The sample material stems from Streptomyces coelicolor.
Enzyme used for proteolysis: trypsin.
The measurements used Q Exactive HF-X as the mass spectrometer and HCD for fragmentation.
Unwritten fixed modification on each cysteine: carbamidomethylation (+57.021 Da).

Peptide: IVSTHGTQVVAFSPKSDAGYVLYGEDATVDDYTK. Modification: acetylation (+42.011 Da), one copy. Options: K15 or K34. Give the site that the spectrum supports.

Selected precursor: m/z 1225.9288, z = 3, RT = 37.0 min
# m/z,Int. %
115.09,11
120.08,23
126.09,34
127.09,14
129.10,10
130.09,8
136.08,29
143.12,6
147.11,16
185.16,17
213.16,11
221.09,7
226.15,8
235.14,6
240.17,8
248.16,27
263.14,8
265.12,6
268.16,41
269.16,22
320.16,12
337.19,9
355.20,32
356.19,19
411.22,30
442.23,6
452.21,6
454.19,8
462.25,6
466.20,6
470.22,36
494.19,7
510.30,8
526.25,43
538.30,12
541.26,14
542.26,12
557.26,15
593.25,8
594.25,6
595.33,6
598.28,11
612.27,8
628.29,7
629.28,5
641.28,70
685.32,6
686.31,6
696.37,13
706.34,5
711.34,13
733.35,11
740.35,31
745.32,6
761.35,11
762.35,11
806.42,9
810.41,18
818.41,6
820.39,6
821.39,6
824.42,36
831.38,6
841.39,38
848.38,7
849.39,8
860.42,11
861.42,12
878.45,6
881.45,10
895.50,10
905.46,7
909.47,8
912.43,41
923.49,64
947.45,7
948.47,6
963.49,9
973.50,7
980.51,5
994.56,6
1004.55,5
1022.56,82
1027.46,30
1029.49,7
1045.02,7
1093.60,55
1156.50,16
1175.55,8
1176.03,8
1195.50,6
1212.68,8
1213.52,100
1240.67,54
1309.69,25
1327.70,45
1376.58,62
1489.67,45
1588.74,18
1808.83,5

The position is K15, as in IVSTHGTQVVAFSPK[Acetyl]SDAGYVLYGEDATVDDYTK. Judged by y5 at 641.28, y11 at 1213.52 and y12 at 1376.58, the fit is to K15 and not to K34.

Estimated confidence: near certain
Identified fragments: 120.08 is imm(F); 126.09 is imm(K(ac)-NH3); 129.10 is y1-H2O; 130.09 is y1-NH3; 136.08 is imm(Y); 143.12 is imm(K(ac)); 147.11 is y1; 185.16 is a2; 213.16 is b2; 221.09 is internal-GY; 235.14 is internal-YV-CO; 240.17 is internal-PK[Acetyl]-CO; 248.16 is y2; 263.14 is internal-YV; 265.12 is internal-YT; 268.16 is internal-PK[Acetyl]; 320.16 is internal-GYV; 337.19 is internal-SPK[Acetyl]-H2O; 355.20 is internal-SPK[Acetyl]; 411.22 is y3; 442.23 is internal-SPK[Acetyl]S; 462.25 is b9^2; 470.22 is internal-PK[Acetyl]SD; 510.30 is a5; 526.25 is y4; 538.30 is b5; 541.26 is internal-PK[Acetyl]SDA; 598.28 is internal-PK[Acetyl]SDAG; 641.28 is y5; 696.37 is b7; 740.35 is y6; 806.42 is b8-H2O; 824.42 is b8; 841.39 is y7; 895.50 is a9; 912.43 is y8; 923.49 is b9; 994.56 is a10; 1004.55 is b10-H2O; 1022.56 is b10; 1027.46 is y9; 1093.60 is b11; 1156.50 is y10; 1195.50 is y11-H2O; 1212.68 is a12; 1213.52 is y11; 1240.67 is b12; 1309.69 is b13-H2O; 1327.70 is b13; 1376.58 is y12; 1489.67 is y13; 1588.74 is y14; 1808.83 is y16